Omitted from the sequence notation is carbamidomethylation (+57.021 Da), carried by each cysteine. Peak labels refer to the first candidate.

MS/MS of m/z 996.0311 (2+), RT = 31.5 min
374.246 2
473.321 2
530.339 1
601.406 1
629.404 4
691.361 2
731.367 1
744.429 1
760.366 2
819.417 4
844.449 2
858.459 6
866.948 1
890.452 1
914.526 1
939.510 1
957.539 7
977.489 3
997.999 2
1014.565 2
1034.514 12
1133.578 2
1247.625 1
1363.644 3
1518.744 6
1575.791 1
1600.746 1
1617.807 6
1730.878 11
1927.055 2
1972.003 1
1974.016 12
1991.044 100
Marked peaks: y5 = 691.361, y6 +Q = 819.417, y7 +A = 890.452, y8 +S = 977.489, y9 +G = 1034.514, y10 +V = 1133.578, y11 +N = 1247.625, y13 2+ +VD = 731.367, y14 +G = 1518.744, y15 +V = 1617.807, y16 +L = 1730.878, b3 +IFL = 374.246, b4 +V = 473.321, b5 +G = 530.339, b6 +V = 629.404, b7 +D = 744.429, b8 +N = 858.459, b9 +V = 957.539, b10 +G = 1014.565, b15 = 1575.791, a6 = 601.406, precursor = 1991.044
Proposed sequence: IFLVGVDNVGSAQM(+15.99)QQIR
Estimated probability: 99%
Mods: oxidation on M14
Molecular formula: C86H143N25O27S
Monoisotopic mass: 1990.0306 Da
Cleavages seen: 13 of 17
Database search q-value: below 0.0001
Measured neutral mass: 1990.048 Da
Order taken from the database: I1-F2, M14-Q15, Q16-R18

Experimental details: The biological source of the sample is Phytophthora nicotianae. Conditions of this sample: material: zoospore flagella membrane fraction; time: zoospore stage; medium: V8 liquid medium, then 2% water agar for 7 days, zoospores released in water; extract: membrane-enriched (Mem-PER), SDS-PAGE gel band in-gel tryptic digest. Protease used: trypsin. The instrument used was timsTOF Pro.